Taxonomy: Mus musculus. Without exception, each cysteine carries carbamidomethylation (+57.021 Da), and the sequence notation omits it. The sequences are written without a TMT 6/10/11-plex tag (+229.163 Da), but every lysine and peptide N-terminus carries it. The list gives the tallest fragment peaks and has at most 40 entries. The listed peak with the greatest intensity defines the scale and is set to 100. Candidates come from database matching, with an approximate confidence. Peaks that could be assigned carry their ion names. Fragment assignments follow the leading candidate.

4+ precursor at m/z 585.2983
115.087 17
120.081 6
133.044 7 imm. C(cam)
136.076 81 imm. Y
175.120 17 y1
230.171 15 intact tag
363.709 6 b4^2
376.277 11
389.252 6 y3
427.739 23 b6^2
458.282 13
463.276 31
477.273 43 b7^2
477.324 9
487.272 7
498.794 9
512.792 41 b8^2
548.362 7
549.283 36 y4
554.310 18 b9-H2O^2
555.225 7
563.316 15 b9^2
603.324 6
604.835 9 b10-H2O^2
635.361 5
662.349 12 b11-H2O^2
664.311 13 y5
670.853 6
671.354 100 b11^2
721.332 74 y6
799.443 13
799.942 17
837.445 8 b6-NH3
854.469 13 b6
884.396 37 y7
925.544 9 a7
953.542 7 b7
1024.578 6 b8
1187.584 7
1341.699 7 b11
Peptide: RNPEAGVATTDLYGN[Deamidated]CTLR
Chance of being right: 99%
Could also be: none
Calculated monoisotopic mass: 2337.1586 Da
Matched intensity: 78%
Bond coverage: 12 of 18
Protein match: Neuroendocrine convertase 2 (Pcsk2, P21661)
Location: 360-378
Measured neutral mass: 2337.164 Da